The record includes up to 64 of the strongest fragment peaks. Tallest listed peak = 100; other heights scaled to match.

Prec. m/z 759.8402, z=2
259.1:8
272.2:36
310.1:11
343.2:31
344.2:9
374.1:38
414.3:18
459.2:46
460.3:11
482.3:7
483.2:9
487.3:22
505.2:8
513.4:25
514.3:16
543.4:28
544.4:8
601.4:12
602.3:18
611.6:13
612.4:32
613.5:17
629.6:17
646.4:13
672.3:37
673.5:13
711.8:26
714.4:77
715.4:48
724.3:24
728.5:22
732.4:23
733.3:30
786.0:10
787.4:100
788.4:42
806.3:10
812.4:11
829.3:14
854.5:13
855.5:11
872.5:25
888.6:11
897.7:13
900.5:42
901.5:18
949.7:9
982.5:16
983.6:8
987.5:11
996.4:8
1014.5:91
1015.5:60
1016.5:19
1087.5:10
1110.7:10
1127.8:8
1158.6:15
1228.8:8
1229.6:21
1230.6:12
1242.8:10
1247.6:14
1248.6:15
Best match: EM(+15.99)DINLDEEAAPR [almost certain, 99%]
PTMs: oxidation on M2
Formula: C61H99N17O26S
Intensity explained: 55%
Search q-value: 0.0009
Neutral mass: 1517.666 Da
Order not shown by the fragments: E1-D3, P12-R13
Peak identities: y2 272.2, y3 343.2, y4 414.3, y5 543.4, y6 672.3, y7 787.4, y8 900.5, y9 1014.5, y10 1127.8, b4 505.2, b6 732.4, b11 1247.6, b2-18 259.1, b3-18 374.1, b4-18 487.3, b6-18 714.4, b9-18 1087.5, b10-18 1158.6, b11-18 1229.6, y5 M+1 544.4, y6 M+1 673.5, y7 M+1 788.4, y8 M+1 901.5, y9 M+1 1015.5, b11-18 M+1 1230.6

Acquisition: Species: Arabidopsis thaliana. Proteins were cut into peptides with trypsin. Mass spectrometer used: LTQ Orbitrap Velos. Fragment m/z values are accurate only to about 0.5.